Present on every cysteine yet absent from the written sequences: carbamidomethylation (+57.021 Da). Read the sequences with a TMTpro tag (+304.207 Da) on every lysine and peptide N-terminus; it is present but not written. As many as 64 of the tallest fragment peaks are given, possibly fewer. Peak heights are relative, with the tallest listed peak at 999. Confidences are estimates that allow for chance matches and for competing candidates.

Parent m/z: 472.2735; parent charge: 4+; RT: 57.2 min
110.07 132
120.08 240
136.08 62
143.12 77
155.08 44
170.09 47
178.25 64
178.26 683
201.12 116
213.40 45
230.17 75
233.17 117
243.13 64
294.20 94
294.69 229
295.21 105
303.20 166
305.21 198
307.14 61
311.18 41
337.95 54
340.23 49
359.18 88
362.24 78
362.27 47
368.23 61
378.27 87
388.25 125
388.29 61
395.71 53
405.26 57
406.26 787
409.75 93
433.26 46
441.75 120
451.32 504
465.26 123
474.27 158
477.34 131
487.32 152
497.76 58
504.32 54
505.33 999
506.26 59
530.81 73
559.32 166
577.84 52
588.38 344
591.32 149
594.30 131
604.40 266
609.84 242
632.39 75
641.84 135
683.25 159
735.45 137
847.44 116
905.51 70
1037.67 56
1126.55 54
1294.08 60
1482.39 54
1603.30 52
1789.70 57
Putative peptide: TVVTGIEM[Oxidation]FHK - 99%
Elemental formula: C73[13C]14H142N16[15N]4O23S; Calculated monoisotopic mass: 1885.0629 Da; Share of listed intensity explained: 61%; Backbone bonds with an ion: 9 of 10; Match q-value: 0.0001; Species: Mus musculus; Observed mass: 1885.065 Da; Order not shown by the fragments: G5-I6
Fragment assignments: 110.07 -> imm. H | 120.08 -> imm. F | 201.12 -> VT internal | 243.13 -> IE internal | 294.69 -> y2++ | 305.21 -> tag ion | 368.23 -> y3++ | 378.27 -> a1 | 406.26 -> b1 | 409.75 -> y4-CH4SO++ | 441.75 -> y4++ | 451.32 -> y1 | 474.27 -> y5-CH4SO++ | 477.34 -> a2 | 487.32 -> b2-H2O | 505.33 -> b2 | 506.26 -> y5++ | 559.32 -> y7-CH4SO++ | 588.38 -> y2 | 591.32 -> y7++ | 604.40 -> b3 | 609.84 -> y8-CH4SO++ | 641.84 -> y8++ | 735.45 -> y3

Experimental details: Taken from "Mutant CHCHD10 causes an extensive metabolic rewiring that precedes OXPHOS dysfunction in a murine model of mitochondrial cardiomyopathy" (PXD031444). Organism: Mus musculus. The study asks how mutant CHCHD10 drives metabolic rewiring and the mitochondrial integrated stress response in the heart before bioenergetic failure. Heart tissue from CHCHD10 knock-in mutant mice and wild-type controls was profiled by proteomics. Sample details: material: heart. Protease for the digest: trypsin. Mass spectrometer Orbitrap Fusion Lumos, fragmentation HCD.